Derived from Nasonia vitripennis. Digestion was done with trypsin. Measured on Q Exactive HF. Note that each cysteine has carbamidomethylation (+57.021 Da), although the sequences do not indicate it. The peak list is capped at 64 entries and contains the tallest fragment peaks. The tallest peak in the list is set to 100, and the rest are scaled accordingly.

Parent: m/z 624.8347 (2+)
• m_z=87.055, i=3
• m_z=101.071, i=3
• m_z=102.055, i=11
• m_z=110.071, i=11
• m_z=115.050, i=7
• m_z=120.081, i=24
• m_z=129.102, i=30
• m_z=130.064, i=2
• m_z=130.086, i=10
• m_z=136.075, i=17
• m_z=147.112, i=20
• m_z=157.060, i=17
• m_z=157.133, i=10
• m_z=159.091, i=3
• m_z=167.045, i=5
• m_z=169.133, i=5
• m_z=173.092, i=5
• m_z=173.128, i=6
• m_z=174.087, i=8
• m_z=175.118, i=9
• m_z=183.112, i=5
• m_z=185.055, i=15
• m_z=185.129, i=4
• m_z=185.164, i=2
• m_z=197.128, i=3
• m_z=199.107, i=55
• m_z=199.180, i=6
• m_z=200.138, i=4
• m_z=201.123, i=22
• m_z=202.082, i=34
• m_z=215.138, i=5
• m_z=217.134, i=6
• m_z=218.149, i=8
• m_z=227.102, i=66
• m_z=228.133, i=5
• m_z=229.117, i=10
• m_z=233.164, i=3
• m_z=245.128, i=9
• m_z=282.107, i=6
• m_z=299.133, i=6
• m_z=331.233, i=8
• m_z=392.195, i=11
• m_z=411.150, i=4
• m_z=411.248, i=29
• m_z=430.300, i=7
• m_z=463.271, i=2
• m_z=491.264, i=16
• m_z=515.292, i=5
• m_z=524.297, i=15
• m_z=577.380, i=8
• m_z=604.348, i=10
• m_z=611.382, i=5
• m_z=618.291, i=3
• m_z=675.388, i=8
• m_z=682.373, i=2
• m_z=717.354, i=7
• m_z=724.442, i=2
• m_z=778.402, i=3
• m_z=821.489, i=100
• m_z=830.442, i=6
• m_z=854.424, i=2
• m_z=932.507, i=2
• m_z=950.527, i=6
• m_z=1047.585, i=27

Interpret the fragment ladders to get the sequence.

The neutral mass calculated from the precursor m/z 624.8347 and charge 2+ is 1247.655 Da.

Take water plus a proton (19.018) as the start and read the y series from the C-terminus:
y1 147.112: +128.094 = K
y2 218.149: +71.037 = A
y3 331.233: +113.084 = L/I
y4 430.300: +99.067 = V
y6 724.442: +294.142 = a gap consistent with F + F
y7 821.489: +97.047 = P
y8 950.527: +129.038 = E
y9 1047.585: +97.058 = P
From the final y ion to the whole peptide (MH+): 201.08 = tentatively N + S, order unknown

b-ion series, N-terminus onward, starting at 1.007 (a proton):
b2 202.082: +201.075 = tentatively N + S, order unknown
b3 299.133: +97.051 = P

Sequence with mass gaps: [gap 201.075]PEP[gap 294.142]VLAK. Any L could be I.

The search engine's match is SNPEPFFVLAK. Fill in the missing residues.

Gap 201.075 -> SN (201.075)
Gap 294.142 -> FF (294.137)
The peptide's calculated mass is 1247.655 Da.

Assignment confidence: confident, 99%
Explained peaks: 87.06 [immonium N]; 102.06 [immonium E]; 120.08 [immonium F]; 129.10 [y1-H2O]; 130.09 [y1-NH3]; 147.11 [y1]; 157.13 [internal LA-CO]; 174.09 [a2]; 185.06 [b2-NH3]; 185.13 [internal LA]; 199.11 [internal PE-CO]; 200.14 [y2-H2O]; 201.12 [y2-NH3]; 202.08 [b2]; 217.13 [internal PF-CO]; 218.15 [y2]; 227.10 [internal PE]; 245.13 [internal PF]; 282.11 [b3-NH3]; 299.13 [b3]; 331.23 [y3]; 392.20 [internal PFF]; 411.15 [b4-NH3]; 411.25 [y7++]; 430.30 [y4]; 491.26 [internal PFFV]; 515.29 [y9-H2O++]; 524.30 [y9++]; 604.35 [internal PFFVL]; 618.29 [internal PEPFF]; 675.39 [internal PFFVLA]; 717.35 [internal PEPFFV]; 724.44 [y6]; 821.49 [y7]; 950.53 [y8]; 1047.59 [y9]